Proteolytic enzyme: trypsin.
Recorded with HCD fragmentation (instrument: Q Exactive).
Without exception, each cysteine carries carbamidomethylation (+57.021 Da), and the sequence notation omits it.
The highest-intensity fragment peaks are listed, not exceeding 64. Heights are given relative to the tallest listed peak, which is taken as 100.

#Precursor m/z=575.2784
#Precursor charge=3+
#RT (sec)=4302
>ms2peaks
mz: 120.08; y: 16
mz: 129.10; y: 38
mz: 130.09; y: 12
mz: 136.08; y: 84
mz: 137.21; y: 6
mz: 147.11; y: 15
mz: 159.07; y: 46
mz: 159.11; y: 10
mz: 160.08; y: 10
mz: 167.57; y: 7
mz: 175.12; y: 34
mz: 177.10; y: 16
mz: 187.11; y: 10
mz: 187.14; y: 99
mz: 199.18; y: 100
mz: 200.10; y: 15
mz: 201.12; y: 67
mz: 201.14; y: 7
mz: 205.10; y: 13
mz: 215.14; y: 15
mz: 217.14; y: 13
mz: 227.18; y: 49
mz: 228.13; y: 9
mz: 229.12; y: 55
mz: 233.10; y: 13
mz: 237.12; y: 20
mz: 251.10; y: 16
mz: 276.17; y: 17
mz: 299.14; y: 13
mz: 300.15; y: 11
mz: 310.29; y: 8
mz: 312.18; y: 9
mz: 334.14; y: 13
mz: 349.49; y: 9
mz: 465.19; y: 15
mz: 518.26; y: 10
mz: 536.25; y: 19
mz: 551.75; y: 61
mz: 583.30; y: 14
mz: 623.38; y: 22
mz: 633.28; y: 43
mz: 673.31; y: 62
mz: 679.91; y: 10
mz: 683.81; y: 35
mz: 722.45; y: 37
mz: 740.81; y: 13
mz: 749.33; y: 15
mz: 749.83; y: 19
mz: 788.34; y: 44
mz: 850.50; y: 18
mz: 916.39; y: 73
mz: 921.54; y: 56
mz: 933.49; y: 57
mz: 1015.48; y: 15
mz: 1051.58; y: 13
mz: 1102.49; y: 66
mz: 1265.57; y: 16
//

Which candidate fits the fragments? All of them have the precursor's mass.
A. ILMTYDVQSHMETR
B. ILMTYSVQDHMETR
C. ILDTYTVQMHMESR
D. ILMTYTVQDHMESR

ILMTYSVQDHMETR, option B. For the b and y ions, the match counts are 11 for A, 14 for B, 3 for C and 8 for D.

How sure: 0.99
Explained peaks: 136.08 immonium Y; 159.11 int(SV-CO); 175.12 y1+; 187.11 int(SV); 199.18 a2+; 205.10 int(MT-CO); 227.18 b2+; 228.13 int(VQ); 233.10 int(MT); 251.10 int(YS); 276.17 y2+; 536.25 y4+; 551.75 y9++; 633.28 y10++; 673.31 y5+; 683.81 y11++; 740.81 y12-NH3++; 749.33 y12++; 749.83 y12++ iso1; 788.34 y6+; 916.39 y7+; 1015.48 y8+; 1102.49 y9+; 1265.57 y10+